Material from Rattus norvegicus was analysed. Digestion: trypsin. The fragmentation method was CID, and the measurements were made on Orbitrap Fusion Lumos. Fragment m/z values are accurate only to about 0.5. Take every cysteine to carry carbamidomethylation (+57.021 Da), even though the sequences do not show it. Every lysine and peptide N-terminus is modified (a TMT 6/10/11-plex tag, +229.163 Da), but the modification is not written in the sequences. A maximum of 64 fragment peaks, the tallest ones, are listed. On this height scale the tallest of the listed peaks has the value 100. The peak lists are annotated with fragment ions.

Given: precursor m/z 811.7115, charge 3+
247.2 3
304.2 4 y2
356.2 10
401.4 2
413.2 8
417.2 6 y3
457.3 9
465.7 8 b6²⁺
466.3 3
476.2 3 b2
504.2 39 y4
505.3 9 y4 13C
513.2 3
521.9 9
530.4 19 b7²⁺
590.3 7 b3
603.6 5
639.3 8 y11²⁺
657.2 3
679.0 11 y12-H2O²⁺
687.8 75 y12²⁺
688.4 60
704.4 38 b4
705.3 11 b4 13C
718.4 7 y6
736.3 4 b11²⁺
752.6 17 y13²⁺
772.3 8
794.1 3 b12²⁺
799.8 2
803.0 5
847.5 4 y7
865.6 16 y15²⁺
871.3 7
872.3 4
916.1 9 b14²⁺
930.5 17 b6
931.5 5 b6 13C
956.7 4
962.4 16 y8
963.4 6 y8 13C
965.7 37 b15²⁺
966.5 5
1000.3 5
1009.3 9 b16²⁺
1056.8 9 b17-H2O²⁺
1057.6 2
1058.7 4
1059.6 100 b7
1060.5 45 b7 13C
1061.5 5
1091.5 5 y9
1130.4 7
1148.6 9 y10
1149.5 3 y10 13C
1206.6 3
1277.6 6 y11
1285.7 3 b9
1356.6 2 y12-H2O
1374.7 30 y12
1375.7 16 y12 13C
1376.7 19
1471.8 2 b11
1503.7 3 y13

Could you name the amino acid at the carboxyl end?
Residue: arginine (R).

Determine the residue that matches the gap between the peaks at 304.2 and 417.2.
The residue matching the gap of 113.0 is leucine or isoleucine (L/I), residue mass 113.1.

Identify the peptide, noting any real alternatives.
VFNNPEEPEGEDEDVSLER - secure, 99%

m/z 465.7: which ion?
m/z 465.7 = b6²⁺; the first 6 residues (VFNNPE), charge 2+.

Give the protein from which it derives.
ATP-binding cassette, subfamily A (ABC1), member 8a (Abca8a, D3ZCF8), residues 1247 to 1265; number of other genes with the same peptide: 1.